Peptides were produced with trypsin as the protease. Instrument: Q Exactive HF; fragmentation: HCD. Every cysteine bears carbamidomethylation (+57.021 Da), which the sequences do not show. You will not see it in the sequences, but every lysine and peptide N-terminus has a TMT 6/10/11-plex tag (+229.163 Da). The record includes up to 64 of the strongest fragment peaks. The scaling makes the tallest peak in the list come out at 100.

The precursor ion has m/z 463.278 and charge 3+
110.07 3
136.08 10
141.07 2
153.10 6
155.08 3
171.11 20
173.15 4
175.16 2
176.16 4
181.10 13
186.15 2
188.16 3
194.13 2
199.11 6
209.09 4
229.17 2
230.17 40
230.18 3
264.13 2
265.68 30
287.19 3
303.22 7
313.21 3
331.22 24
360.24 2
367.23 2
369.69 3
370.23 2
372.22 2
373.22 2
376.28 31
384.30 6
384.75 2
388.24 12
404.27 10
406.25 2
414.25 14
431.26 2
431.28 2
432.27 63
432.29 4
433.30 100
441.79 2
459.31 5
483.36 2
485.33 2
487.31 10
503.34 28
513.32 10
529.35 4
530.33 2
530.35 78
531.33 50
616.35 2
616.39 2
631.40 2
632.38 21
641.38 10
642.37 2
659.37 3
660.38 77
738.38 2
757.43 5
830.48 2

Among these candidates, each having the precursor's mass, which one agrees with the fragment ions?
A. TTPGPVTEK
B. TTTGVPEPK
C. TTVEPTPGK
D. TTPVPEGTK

Option: C; peptide: TTVEPTPGK.

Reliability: secure, 99%
Identified fragments: internal PG (155.08), internal PT-CO (171.11), internal PT-H2O (181.10), internal PT (199.11), whole tag (230.17), y(3)(2+) (265.68), a(1) (303.22), b(1) (331.22), y(1) (376.28), a(2) (404.27), b(2)-H2O (414.25), b(2) (432.27), y(2) (433.30), a(3) (503.34), b(3)-H2O (513.32), y(3) (530.35), b(3) (531.33), y(4) (631.40), a(4) (632.38), b(4)-H2O (642.37), b(4) (660.38), b(5) (757.43)